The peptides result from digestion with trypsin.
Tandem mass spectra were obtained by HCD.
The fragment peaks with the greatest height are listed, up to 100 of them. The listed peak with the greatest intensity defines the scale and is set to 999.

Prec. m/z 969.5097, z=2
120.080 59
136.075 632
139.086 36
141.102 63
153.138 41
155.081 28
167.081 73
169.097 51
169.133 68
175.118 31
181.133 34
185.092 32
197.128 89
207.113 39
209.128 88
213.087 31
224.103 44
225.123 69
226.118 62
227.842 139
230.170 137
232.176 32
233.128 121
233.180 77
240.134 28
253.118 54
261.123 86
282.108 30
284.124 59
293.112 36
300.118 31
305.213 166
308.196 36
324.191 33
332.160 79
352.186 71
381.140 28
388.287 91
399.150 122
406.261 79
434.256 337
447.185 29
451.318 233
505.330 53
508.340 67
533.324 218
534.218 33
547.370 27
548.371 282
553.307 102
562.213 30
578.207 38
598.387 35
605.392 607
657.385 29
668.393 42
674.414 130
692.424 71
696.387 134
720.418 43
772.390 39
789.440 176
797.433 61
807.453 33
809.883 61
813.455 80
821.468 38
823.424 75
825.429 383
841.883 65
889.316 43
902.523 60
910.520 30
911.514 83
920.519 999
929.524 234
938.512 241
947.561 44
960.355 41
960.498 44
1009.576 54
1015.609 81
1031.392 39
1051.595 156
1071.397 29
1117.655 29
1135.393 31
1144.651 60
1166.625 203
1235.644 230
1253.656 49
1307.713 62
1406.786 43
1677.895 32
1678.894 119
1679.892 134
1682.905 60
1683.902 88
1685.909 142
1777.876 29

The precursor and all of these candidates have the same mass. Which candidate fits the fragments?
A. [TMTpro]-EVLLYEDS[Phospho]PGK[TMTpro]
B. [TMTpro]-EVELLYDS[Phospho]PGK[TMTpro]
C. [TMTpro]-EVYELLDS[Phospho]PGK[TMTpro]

The answer is [TMTpro]-EVYELLDS[Phospho]PGK[TMTpro], option C. Compare the matched b and y ions: 8 for A, 8 for B and 11 for C.

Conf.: 99%
Peak labels: [(920.519, "prec-98^2+"), (136.075, "immonium Y"), (605.392, "y3"), (825.429, "b4"), (434.256, "b1"), (938.512, "b5"), (451.318, "y1"), (1235.644, "b8-98"), (533.324, "b2"), (1166.625, "b7"), (789.440, "y5-98"), (305.213, "cleaved tag"), (1051.595, "b6"), (696.387, "b3"), (674.414, "y4-98"), (1015.609, "y7-98"), (406.261, "a1"), (508.340, "y2"), (1307.713, "y9-98"), (797.433, "a4"), (902.523, "y6-98"), (1144.651, "y8-98"), (505.330, "a2"), (960.498, "prec-18^2+"), (1406.786, "y10-98"), (668.393, "a3"), (772.390, "y4"), (293.112, "internal YE"), (910.520, "a5"), (155.081, "internal PG")]